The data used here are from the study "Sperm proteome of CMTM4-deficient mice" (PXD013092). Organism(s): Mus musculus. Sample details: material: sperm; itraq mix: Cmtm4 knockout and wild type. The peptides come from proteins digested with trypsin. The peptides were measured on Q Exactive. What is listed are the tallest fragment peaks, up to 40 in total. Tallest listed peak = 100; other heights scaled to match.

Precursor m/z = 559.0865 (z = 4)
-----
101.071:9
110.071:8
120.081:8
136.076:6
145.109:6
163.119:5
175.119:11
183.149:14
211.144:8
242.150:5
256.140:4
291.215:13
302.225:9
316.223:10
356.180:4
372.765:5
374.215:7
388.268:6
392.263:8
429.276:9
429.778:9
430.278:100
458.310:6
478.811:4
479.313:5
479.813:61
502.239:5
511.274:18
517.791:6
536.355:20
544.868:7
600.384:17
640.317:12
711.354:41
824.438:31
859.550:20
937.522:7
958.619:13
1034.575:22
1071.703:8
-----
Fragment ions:
Imm-Q 101.071
Imm-H 110.071
tag ion 145.109
y(1) 175.119
PL-CO internal 183.149
PL internal 211.144
LQ internal 242.150
y(4)++ 256.140
b(3)++ 316.223
y(6)++ 356.180
b(4)++ 372.765
y(3) 374.215
b(5)++ 430.278
b(6)++ 479.813
y(4) 511.274
y(9)++ 517.791
b(7)++ 536.355
b(8)++ 600.384
y(5) 640.317
y(6) 711.354
y(7) 824.438
b(5) 859.550
y(8) 937.522
b(6) 958.619
y(9) 1034.575
b(7) 1071.703
Peptide call: [+144.1021]-K[+144.1021]TLIDVLQPLIAEHQAR
Certainty: 0.99
Modifications: an iTRAQ 4-plex tag on the N-terminus and an iTRAQ 4-plex tag on K1; Elemental formula: C95[13C]6H173N27[15N]2O27; Error: -1.3 ppm; Share of listed intensity explained: 82%; Bonds covered: 13 of 16; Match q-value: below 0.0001; Protein: Tryptophan--tRNA ligase, cytoplasmic (Wars1, P32921)